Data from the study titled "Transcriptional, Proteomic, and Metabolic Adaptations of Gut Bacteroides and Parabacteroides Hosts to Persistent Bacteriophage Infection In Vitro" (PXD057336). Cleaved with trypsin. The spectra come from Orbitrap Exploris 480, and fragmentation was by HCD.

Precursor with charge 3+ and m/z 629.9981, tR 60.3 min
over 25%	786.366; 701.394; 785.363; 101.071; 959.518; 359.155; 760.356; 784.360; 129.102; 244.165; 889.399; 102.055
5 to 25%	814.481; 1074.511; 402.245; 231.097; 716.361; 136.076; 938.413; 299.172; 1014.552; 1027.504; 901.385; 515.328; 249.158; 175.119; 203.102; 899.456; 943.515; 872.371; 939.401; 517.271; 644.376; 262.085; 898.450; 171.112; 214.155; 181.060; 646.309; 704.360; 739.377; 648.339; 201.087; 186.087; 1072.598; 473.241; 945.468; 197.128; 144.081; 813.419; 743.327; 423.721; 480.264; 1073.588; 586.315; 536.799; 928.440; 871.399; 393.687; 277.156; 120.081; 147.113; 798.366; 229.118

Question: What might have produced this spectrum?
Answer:
1. IYKENPEAEIGEIQVR | 99%

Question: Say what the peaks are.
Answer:
101.071 → immonium Q
102.055 → immonium E
136.076 → immonium Y
175.119 → y1
249.158 → a2
277.156 → b2
402.245 → y3
473.241 → b8++
515.328 → y4
517.271 → b4-NH3
644.376 → y5
648.339 → b5
701.394 → y6
814.481 → y7
928.440 → b8-NH3
943.515 → y8
945.468 → b8
1014.552 → y9
1074.511 → b9
Further peaks fit a co-eluting peptide: EAVNDSGLDVENEDLNR, 3+, precursor 630.29. Ions: b2 201.087, y6 760.356, b8 786.366, y7 889.399, b9 901.385